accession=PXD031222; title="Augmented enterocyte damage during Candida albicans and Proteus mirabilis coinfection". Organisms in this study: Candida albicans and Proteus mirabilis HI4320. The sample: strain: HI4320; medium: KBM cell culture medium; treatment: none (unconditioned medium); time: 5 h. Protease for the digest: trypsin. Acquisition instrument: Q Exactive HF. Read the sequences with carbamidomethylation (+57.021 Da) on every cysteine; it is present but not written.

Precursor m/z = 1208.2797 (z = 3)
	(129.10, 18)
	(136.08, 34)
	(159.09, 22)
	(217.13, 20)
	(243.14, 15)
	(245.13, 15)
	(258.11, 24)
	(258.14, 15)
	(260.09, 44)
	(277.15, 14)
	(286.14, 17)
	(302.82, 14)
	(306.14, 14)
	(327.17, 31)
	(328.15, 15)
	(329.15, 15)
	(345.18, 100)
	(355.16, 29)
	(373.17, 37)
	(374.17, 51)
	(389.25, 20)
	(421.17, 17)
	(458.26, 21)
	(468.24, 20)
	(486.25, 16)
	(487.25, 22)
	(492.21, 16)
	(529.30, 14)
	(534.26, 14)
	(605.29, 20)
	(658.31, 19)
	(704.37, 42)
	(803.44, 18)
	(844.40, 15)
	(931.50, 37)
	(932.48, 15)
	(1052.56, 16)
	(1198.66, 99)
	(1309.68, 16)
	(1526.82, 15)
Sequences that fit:
* SN[Deamidated]GIIADAAYLYPFELGNWSLQPGIGAVWENKK (85%)
PTMs: deamidation on N2 | Formula: C169H248N40O49 | Calculated mass: 3621.8144 Da | Precursor mass error: +0.8 ppm | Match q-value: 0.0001 | Source protein: MltA-interacting protein (mipA, B4EXT9) | Protein positions: 138-170 | Taxon: Proteus mirabilis
Matched peaks: 129.10 [y1-H2O], 136.08 [immonium Y], 159.09 [immonium W], 217.13 [internal PF-CO], 243.14 [internal NK], 245.13 [internal PF], 258.11 [internal ADA], 260.09 [b3], 277.15 [internal YL], 286.14 [internal N[Deamidated]GI], 306.14 [internal AAY], 329.15 [internal ADAA], 345.18 [a4], 355.16 [b4-H2O], 373.17 [b4], 374.17 [internal PFE], 389.25 [y3], 421.17 [internal DAAY], 458.26 [a5], 468.24 [b5-H2O], 486.25 [b5], 487.25 [internal PFEL], 658.31 [internal PFELGN], 704.37 [y5], 803.44 [y6], 931.50 [y8], 1198.66 [y11], 1309.68 [y12-NH3], 1526.82 [y14]